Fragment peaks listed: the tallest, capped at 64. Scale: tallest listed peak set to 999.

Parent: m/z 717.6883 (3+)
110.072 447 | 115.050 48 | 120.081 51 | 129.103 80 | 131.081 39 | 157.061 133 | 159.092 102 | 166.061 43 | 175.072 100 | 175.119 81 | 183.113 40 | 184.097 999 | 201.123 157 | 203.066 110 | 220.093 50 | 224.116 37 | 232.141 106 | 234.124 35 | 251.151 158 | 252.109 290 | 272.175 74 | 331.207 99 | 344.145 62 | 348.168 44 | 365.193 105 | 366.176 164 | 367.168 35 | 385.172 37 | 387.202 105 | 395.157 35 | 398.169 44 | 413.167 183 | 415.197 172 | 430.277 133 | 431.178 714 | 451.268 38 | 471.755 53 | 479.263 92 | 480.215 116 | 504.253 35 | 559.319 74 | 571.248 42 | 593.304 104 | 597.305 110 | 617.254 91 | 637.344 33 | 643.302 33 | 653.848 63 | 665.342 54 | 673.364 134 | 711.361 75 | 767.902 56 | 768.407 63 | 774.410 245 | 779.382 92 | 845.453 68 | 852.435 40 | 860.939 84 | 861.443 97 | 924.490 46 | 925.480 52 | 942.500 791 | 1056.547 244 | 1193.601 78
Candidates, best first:
1) SDK(succ)WIDIHNPATNEVVGR	99%
PTMs: succinylation on K3
Theoretical neutral mass: 2150.0392 Da
Precursor mass error: +1.8 ppm
Backbone bonds with an ion: 16 of 17
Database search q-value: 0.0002
Protein match: Methylmalonate-semialdehyde/malonate-semialdehyde dehydrogenase [acylating], mitochondrial (Aldh6a1, Q9EQ20)
Order taken from the database: S1-D2
Fragment ions: 110.072 -> H immonium; 159.092 -> W immonium; 175.072 -> a2; 175.119 -> y1; 203.066 -> b2; 224.116 -> int. HN-CO; 232.141 -> y2; 251.151 -> int. IH; 252.109 -> int. HN; 331.207 -> y3; 344.145 -> int. DK(succ); 365.193 -> int. IHN; 366.176 -> int. DIH; 387.202 -> int. K(succ)W-CO; 413.167 -> b3-H2O; 415.197 -> int. K(succ)W; 430.277 -> y4; 431.178 -> b3; 471.755 -> y9++; 479.263 -> int. IDIH; 559.319 -> y5; 597.305 -> y11++; 617.254 -> b4; 653.848 -> y12++; 673.364 -> y6; 711.361 -> y13++; 767.902 -> y14++; 768.407 -> y14++ M+1; 774.410 -> y7; 845.453 -> y8; 852.435 -> y15-NH3++; 860.939 -> y15++; 861.443 -> y15++ M+1; 924.490 -> y9-H2O; 925.480 -> y9-NH3; 942.500 -> y9; 1056.547 -> y10; 1193.601 -> y11

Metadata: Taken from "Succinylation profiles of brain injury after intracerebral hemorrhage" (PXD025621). The biological source of the sample is Mus musculus. Sample details: strain: C57BL/6; material: brain tissue; treatment: sham (saline injection); time: 3 days after surgery; extract: succinyllysine-enriched peptides. Proteolytic enzyme: trypsin. These are HCD spectra acquired on Q Exactive HF.